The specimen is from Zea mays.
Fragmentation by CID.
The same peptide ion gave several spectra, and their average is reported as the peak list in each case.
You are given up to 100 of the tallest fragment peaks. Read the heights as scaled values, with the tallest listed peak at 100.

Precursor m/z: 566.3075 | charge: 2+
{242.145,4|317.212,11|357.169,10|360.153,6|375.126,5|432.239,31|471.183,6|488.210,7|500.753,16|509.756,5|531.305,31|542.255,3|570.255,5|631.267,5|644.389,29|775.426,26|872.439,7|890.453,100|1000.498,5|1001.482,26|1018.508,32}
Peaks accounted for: y_3 +GIK (317.212), y_4 +N(deam) (432.239), y_5 +V (531.305), y_6 +L (644.389), y_7 +M (775.426), y_8 +D (890.453), y_9 +Q (1018.508), y_9²⁺ (509.756), b_2 +IQ (242.145), b_3 +D (357.169), b_4 +M (488.210), y_9-H2O (1000.498), y_9-NH3 (1001.482), y_9-H2O²⁺ (500.753), b_4-NH3 (471.183), internal DML (360.153), internal QDM (375.126)
Hits:
#1 IQDMLVN(deam)GIK, probability 99%
Modified residues: deamidation on N7; Molecular formula: C49H86N12O16S; Explained intensity: 95%; Cleavages seen: 7 of 9; Order not fixed by the main ion series: G8-K10